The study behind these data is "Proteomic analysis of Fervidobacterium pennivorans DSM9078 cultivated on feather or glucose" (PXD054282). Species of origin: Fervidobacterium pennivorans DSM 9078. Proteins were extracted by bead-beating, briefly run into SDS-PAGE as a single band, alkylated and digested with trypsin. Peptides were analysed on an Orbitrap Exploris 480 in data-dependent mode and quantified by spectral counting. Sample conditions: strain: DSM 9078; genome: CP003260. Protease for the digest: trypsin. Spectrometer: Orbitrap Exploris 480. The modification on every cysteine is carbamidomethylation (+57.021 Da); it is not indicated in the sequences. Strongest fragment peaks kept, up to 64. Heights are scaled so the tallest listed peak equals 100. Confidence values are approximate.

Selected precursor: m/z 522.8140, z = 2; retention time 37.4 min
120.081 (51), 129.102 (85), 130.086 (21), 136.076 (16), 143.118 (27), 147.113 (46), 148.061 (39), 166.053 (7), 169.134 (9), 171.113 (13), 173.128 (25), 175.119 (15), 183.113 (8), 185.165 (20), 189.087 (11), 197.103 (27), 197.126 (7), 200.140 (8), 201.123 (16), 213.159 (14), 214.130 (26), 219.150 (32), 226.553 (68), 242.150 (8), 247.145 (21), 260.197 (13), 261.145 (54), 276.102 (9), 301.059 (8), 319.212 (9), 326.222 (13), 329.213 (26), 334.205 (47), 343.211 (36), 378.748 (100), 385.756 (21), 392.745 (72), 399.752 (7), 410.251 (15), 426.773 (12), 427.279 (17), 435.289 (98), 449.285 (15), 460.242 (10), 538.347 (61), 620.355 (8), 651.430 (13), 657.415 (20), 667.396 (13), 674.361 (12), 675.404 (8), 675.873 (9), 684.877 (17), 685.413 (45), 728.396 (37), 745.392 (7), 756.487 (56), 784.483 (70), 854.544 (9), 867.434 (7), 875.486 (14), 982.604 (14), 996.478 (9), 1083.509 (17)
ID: GRPVKFVIE (prob. 99%)
Mods: none
Mass error: +0.7 ppm
Share of listed intensity explained: 38%
Neutral mass: 1043.613 Da
Termini: one end was not made by the enzyme
Residues the ladder does not order: G1-R2, P3-V4
Peak assignments: 148.061 (y1) | 261.145 (y2) | 214.130 (b2) | 410.251 (b4) | 538.347 (b5) | 685.413 (b6) | 343.211 (b6(2+)) | 784.483 (b7) | 392.745 (b7(2+)) | 449.285 (b8(2+)) | 197.103 (b2-17) | 334.205 (b6-18(2+)) | 657.415 (a6) | 756.487 (a7) | 120.081 (F immonium)